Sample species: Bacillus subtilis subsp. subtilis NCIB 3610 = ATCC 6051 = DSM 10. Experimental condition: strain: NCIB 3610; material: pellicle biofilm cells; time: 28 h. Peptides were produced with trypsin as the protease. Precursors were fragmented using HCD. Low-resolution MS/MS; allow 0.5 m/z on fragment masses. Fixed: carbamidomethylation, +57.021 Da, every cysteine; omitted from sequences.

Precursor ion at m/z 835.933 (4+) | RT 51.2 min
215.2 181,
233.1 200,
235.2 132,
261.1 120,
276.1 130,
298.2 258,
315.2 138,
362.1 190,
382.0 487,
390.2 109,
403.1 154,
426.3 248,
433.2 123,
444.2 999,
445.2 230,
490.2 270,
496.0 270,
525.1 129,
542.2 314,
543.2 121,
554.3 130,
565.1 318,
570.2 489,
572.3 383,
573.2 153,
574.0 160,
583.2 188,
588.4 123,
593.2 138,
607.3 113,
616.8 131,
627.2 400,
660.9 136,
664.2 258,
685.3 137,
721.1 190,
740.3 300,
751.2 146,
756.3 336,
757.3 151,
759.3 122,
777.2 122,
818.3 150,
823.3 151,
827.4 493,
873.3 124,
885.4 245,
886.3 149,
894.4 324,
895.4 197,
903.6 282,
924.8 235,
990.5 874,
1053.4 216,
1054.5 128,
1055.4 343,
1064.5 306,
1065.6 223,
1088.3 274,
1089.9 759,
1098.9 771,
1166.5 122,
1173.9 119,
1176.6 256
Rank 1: DVFAHPTVEGLATVIREGTDSPYEAIKPAEK
Estimated probability: 99%
Modified residues: none | Elemental formula: C149H234N38O49 | Theoretical neutral mass: 3339.6987 Da | Cleavages seen: 15 of 30 | Precursor neutral mass: 3339.703 Da
Interpreted peaks: 215.2 b2+ | 276.1 y2+ | 362.1 b3+ | 433.2 b4+ | 444.2 y4+ | 445.2 y4+ 13C | 542.2 a5+ | 570.2 b5+ | 572.3 y5+ | 573.2 y5+ 13C | 616.8 y11++ | 685.3 y6+ | 756.3 y7+ | 757.3 y7+ 13C | 818.3 y15++ | 885.4 y8+ | 886.3 y8+ 13C | 924.8 y26+++ | 1053.4 b10+ | 1054.5 b10+ 13C | 1055.4 b20++ | 1088.3 y20++ | 1098.9 b21++ | 1166.5 b11+